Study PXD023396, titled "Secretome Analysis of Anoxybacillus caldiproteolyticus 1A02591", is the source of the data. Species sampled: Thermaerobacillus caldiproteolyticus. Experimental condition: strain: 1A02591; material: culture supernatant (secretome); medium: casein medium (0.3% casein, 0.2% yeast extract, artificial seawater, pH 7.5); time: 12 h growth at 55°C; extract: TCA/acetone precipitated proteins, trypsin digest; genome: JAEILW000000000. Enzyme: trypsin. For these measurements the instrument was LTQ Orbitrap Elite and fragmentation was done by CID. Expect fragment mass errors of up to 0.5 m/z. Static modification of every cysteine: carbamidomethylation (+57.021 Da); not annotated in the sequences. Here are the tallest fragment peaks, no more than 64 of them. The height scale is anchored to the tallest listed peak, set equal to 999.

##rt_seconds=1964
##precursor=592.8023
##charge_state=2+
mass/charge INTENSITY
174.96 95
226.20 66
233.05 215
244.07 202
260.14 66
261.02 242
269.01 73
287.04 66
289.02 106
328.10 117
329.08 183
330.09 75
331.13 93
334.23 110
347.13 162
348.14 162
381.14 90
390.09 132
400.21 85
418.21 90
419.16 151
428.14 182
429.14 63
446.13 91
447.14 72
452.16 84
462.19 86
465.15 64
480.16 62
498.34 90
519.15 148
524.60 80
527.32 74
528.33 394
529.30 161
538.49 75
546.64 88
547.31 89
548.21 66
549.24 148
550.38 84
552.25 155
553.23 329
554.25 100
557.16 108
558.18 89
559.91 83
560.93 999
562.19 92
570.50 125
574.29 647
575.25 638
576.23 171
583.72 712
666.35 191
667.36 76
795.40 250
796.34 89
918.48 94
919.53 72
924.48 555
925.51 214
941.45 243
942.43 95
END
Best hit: M[+15.9949]IEELTAHPK (0.99)
Molecular formula: C51H85N13O17S | Calculated monoisotopic mass: 1183.5907 Da | Precursor mass error: -0.6 ppm | Share of listed intensity explained: 37% | Cleavages seen: 7 of 9 | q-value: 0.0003 | Taxon: Thermaerobacillus caldiproteolyticus | Neutral mass: 1183.590 Da | Residues whose order the peaks leave open: M1-I2, P9-K10
Assignments: y2-H2O 226.20, a2 233.05, y2 244.07, b2 261.02, y3 381.14, b3 390.09, y4 452.16, b4 519.15, y5 553.23, y5 M+1 554.25, precursor-H2O++ 583.72, y6 666.35, y6 M+1 667.36, y7 795.40, y7 M+1 796.34, y8 924.48, y8 M+1 925.51, b8 941.45, b8 M+1 942.43